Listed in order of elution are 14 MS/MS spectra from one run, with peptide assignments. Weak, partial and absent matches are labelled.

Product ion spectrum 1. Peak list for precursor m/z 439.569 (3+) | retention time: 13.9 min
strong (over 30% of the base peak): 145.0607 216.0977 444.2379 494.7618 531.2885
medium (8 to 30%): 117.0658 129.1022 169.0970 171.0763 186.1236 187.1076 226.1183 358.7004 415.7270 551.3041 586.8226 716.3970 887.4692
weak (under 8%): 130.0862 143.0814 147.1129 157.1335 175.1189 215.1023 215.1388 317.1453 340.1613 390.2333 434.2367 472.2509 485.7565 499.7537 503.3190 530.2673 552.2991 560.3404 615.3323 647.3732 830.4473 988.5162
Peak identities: no ion series assigned
Peptide: no peptide assigned

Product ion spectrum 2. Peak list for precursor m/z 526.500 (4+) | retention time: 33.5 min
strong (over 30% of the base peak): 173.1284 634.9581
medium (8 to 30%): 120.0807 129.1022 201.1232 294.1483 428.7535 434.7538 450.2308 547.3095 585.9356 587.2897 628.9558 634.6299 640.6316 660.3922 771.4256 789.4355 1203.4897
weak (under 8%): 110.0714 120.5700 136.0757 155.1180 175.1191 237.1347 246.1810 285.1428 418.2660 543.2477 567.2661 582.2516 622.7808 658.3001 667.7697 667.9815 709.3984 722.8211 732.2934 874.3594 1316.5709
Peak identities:
175.12: y1
450.23: y4
587.29: y5
294.15: y5²⁺
543.25: y14³⁺
585.94: y15³⁺
634.96: y16³⁺
667.98: y17³⁺
201.12: b2
285.14: y5-H2O²⁺
173.13: a2
110.07: H immonium
120.08: F immonium
Peptide: TVFQSRDDIN(-17.03)DEIHTSSR
Match probability: 0.20
Other possibilities: TVFQ(-17.03)SRDDINDEIHTSSR [0.15]; other [0.65]
The site of the modification is ambiguous.

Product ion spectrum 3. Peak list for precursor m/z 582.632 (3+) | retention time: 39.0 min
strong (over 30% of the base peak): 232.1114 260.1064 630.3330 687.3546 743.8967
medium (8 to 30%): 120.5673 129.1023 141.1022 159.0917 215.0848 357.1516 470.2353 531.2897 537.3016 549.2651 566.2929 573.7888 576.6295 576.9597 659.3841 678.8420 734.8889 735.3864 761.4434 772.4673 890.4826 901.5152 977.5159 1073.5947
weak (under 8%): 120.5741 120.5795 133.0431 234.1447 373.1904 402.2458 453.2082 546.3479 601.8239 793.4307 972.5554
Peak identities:
531.29: y4
659.38: y5
772.47: y6
901.52: y7
972.56: y8
1073.59: y9
537.30: y9²⁺
601.82: y10²⁺
630.33: y11²⁺
687.35: y12²⁺
743.90: y13²⁺
793.43: y14²⁺
260.11: b2
373.19: b3
678.84: y12-NH3²⁺
734.89: y13-H2O²⁺
735.39: y13-NH3²⁺
133.04: a1
232.11: a2
576.63: precursor-H2O³⁺
576.96: precursor-NH3³⁺
Peptide: C(+57.02)VLNGETAEIKE(+57.02)GIR
Match probability: 0.30
Other possibilities: other [0.70]

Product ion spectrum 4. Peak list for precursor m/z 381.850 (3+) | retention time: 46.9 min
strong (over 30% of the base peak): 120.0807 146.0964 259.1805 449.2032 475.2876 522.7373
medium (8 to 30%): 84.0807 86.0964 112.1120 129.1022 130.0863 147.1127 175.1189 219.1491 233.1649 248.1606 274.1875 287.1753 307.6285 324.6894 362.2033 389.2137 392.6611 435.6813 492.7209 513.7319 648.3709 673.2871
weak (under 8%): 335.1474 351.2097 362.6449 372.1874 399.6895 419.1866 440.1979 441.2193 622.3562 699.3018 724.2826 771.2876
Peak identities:
175.12: y1
274.19: y2
389.21: y3
335.15: y5²⁺
392.66: y6²⁺
449.20: y7²⁺
522.74: y8²⁺
372.19: y3-NH3
440.20: y7-H2O²⁺
513.73: y8-H2O²⁺
219.15: a2
86.10: L/I immonium
120.08: F immonium
Peptide: VFLDEIDVR with a calcium ion in place of two protons (+37.947 Da); the site is not settled
Match probability: 0.90

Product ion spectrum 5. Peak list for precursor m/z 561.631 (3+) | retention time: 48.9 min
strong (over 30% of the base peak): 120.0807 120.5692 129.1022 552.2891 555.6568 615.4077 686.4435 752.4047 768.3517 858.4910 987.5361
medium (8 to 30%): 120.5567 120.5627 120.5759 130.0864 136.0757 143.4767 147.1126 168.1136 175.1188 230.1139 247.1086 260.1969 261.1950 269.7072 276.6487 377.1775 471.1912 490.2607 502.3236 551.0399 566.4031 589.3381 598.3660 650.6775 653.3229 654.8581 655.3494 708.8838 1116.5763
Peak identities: no ion series assigned
Peptide: unassigned

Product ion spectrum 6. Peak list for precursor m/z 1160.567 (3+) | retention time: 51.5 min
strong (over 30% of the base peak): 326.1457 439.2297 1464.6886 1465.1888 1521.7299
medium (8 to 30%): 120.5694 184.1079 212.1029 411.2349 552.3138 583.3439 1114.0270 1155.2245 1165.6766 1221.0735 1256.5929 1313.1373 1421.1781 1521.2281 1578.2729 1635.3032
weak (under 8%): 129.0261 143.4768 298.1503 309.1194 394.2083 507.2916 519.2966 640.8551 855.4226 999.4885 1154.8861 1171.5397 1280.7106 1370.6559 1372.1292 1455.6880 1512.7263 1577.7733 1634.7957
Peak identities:
519.30: y10²⁺
1165.68: y11
583.34: y11²⁺
1280.71: y12
640.86: y12²⁺
999.49: y18²⁺
1114.03: y20²⁺
1171.54: y21²⁺
1221.07: y22²⁺
1256.59: y23²⁺
1313.14: y24²⁺
1370.66: y25²⁺
1421.18: y26²⁺
1464.69: y27²⁺
1521.23: y28²⁺
1577.77: y29²⁺
1634.80: y30²⁺
212.10: b2
326.15: b3
439.23: b4
552.31: b5
855.42: b8
1455.69: y27-H2O²⁺
1512.73: y28-NH3²⁺
309.12: b3-NH3
184.11: a2
298.15: a3
411.23: a4
1154.89: precursor-NH3³⁺
1155.22: precursor-NH3³⁺+i
1465.19: y27²⁺+i
1521.73: y28²⁺+i
1578.27: y29²⁺+i
1635.30: y30²⁺+i
Peptide: (+26.02)-NANLISTDIAVDNDVNMEEDDKPGPSRPATVR
Match probability: 0.40
Other possibilities: other [0.60]

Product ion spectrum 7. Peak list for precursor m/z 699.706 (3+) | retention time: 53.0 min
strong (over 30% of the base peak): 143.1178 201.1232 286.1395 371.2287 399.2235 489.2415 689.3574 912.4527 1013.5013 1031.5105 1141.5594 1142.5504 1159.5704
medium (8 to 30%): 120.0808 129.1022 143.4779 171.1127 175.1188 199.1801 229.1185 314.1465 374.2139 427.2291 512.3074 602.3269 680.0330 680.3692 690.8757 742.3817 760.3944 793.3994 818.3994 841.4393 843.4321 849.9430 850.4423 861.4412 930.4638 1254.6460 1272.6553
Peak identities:
175.12: y1
374.21: y3
489.24: y4
602.33: y5
689.36: y6
760.39: y7
861.44: y8
930.46: y9
1031.51: y10
1159.57: y11
1272.66: y12
793.40: y15²⁺
849.94: y16²⁺
171.11: b2
286.14: b3
399.22: b4
512.31: b5
742.38: y7-H2O
843.43: y8-H2O
912.45: y9-H2O
1013.50: y10-H2O
1141.56: y11-H2O
1142.55: y11-NH3
1254.65: y12-H2O
143.12: a2
371.23: a4
201.12: internal SI
229.12: internal ID
314.15: internal NAQ
427.23: internal INAQ
850.44: y16²⁺+i
Peptide: GIDIINAQLQTS(-18.01)TASIDAQR
Match probability: 0.45
Other possibilities: GIDIINAQLQTST(-18.01)ASIDAQR [0.40]; other [0.15]
The site of the modification is ambiguous.

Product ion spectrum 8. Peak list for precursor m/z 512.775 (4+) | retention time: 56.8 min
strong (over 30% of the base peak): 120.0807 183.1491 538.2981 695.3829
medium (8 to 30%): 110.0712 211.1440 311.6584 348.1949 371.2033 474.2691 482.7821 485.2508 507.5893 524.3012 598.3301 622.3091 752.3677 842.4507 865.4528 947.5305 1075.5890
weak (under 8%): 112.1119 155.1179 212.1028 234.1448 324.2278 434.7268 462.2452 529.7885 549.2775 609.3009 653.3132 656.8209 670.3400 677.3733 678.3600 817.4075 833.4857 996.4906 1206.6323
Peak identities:
234.14: y2
371.20: y3
598.33: y5
695.38: y6
348.19: y6²⁺
842.45: y7
211.14: b2
324.23: b3
833.49: b8
947.53: b9
474.27: b9²⁺
1075.59: b10
538.30: b10²⁺
1206.63: b11
677.37: y6-H2O
678.36: y6-NH3
529.79: b10-NH3²⁺
112.11: a1
183.15: a2
212.10: internal PN
462.25: internal PNIH
549.28: internal PNIHS
110.07: H immonium
120.08: F immonium
Peptide: (+26.02)-LALTASHINQMFPNIHSK
Match probability: 0.85
Other possibilities: other [0.15]
PTMs: an acetaldehyde adduct on the N-terminus
Monoisotopic mass: 2047.0673 Da

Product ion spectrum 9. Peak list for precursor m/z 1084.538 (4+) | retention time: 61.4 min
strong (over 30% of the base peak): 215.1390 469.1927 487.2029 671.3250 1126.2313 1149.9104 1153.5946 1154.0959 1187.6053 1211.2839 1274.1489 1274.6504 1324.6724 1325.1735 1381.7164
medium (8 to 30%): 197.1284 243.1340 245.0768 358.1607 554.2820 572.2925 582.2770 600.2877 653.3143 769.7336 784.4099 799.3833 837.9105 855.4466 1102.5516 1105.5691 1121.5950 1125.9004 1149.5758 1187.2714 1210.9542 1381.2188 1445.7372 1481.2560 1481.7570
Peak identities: no ion series assigned
Peptide: unassigned

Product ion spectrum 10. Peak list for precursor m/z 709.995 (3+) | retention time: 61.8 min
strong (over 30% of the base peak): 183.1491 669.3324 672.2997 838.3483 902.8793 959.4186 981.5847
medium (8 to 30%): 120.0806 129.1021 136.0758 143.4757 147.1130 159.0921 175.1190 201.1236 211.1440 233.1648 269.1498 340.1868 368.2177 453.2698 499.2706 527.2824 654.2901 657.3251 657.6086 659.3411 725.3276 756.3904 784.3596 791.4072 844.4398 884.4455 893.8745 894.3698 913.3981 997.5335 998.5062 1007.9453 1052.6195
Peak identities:
147.11: y1
654.29: y5
725.33: y6
838.35: y14²⁺
902.88: y15²⁺
959.42: y16²⁺
1007.95: y17²⁺
672.30: y17³⁺
211.14: b2
453.27: b4
129.10: y1-H2O
893.87: y15-H2O²⁺
894.37: y15-NH3²⁺
183.15: a2
340.19: internal PIE
120.08: F immonium
Peptide: LPIEPNEMDQTLANMFDK + a sodium ion in place of a proton (+21.982 Da) (site open)
Match probability: 0.40
Other possibilities: other [0.60]

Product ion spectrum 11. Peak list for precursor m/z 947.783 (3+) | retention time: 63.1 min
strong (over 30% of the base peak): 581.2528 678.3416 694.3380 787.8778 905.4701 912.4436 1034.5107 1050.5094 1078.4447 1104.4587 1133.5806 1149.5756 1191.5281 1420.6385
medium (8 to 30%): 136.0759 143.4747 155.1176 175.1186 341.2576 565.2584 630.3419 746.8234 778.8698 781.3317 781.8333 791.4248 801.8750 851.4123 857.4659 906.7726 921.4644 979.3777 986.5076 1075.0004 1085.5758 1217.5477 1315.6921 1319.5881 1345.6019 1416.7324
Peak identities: no ion series assigned
Peptide: no reliable match

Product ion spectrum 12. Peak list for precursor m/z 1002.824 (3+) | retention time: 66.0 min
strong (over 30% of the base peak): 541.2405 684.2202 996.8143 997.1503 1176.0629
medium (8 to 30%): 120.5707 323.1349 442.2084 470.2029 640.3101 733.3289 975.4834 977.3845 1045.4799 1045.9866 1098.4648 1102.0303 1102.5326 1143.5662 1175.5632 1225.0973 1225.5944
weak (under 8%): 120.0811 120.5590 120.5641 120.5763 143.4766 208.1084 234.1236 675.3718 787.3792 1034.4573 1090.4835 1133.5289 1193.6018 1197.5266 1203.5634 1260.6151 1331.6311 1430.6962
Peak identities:
1098.46: y9
1197.53: y10
1045.48: y18²⁺
1102.03: y19²⁺
1175.56: y20²⁺
1225.10: y21²⁺
1260.62: y22²⁺
1034.46: y9-CH4SO
1133.53: y10-CH4SO
1143.57: y20-CH4SO²⁺
1430.70: y25-H2O²⁺
208.11: b2-H2O
323.13: b3-NH3
470.20: b4-NH3
541.24: b5-NH3
640.31: b6-NH3
787.38: b7-NH3
996.81: precursor-H2O³⁺
997.15: precursor-NH3³⁺
120.08: F immonium
1045.99: y18²⁺+i
1102.53: y19²⁺+i
1176.06: y20²⁺+i
1225.59: y21²⁺+i
Peptide: QPNFAVFLSDIVVNAH(+57.02)VSGEC(+57.02)ETM(+15.99)LR
Match probability: 0.30
Other possibilities: QPNFAVFLSD(+57.02)IVVNAHVSGEC(+57.02)ETM(+15.99)LR [0.05]; other [0.65]
The site of the modification is ambiguous.

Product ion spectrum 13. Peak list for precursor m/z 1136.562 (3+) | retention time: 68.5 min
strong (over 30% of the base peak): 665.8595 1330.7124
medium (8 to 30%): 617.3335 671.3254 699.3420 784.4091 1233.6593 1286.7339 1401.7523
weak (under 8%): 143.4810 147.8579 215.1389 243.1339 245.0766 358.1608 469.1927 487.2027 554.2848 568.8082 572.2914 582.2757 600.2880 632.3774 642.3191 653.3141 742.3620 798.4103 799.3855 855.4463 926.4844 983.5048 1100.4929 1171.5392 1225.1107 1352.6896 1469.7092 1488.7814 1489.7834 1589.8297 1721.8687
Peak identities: no ion series assigned
Peptide: no peptide assigned

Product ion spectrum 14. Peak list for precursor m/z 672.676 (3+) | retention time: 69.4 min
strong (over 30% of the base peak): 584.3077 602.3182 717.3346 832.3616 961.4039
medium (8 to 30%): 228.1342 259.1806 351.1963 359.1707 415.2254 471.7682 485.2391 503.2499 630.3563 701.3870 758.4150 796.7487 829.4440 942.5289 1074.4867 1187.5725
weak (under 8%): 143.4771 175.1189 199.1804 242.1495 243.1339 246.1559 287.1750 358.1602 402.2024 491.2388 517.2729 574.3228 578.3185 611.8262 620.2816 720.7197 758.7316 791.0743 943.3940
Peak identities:
175.12: y1
246.16: y2
491.24: y4
620.28: y5
717.33: y6
359.17: y6²⁺
832.36: y7
961.40: y8
1074.49: y9
1187.57: y10
287.18: b2
402.20: b3
503.25: b4
602.32: b5
701.39: b6
829.44: b7
942.53: b8
943.39: y8-H2O
485.24: b4-H2O
584.31: b5-H2O
259.18: a2
574.32: a5
228.13: internal VQ
242.15: internal QL
243.13: internal LE
358.16: internal LED
Peptide: (+26.02)-FLDTVVQLLEDPENMAR
Match probability: 0.85
Other possibilities: other [0.15]
PTMs: an acetaldehyde adduct on the N-terminus
Monoisotopic mass: 2015.0034 Da

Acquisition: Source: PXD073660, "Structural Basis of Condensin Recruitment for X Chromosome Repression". The sample was obtained from Caenorhabditis elegans. The study asks how the C. elegans dosage compensation condensin IDC is recruited to the X chromosomes and identifies SDC-3 as an adaptor binding the DPY-27 elbow. Purified recombinant condensin IDC subcomplexes and SDC-3 fragments were cross-linked with BS3 and analysed by cross-linking mass spectrometry to support cryo-EM structural modelling. Conditions of this sample: treatment: BS3 cross-linking; dose: 0.5 mM BS3; extract: in-gel trypsin digest of cross-linked bands. Protease used: trypsin. Recorded on Orbitrap Ascend.